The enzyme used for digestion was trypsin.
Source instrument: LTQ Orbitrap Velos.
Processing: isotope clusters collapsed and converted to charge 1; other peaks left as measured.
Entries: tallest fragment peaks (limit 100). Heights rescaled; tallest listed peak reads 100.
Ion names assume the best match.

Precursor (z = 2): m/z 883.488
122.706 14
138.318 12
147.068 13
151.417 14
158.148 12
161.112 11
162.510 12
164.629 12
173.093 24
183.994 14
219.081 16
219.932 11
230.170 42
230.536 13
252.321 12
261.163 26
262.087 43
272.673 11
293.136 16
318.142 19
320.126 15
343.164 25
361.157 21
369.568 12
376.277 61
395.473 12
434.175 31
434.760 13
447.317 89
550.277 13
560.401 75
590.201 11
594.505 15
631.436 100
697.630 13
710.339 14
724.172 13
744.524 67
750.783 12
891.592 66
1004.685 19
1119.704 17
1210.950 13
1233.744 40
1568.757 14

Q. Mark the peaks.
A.
ion	m/z
y1 +K[+229.1629]	376.277
y2 +A	447.317
y3 +I	560.401
y4 +A	631.436
y5 +L	744.524
y6 +F	891.592
y7 +L	1004.685
y8 +D	1119.704
y9 +N	1233.744
b2 +TA	173.093
b3 +M[+15.9949]	320.126
b4 +N	434.175
internal-AM[+15.9949]	219.081
internal-LF	261.163
internal-M[+15.9949]N	262.087
internal-NDL	343.164
internal-M[+15.9949]NV	361.157
cleaved tag	230.170

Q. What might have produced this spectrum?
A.
  TAM[+15.9949]NVNDLFLAIAK[+229.1629] [0.99]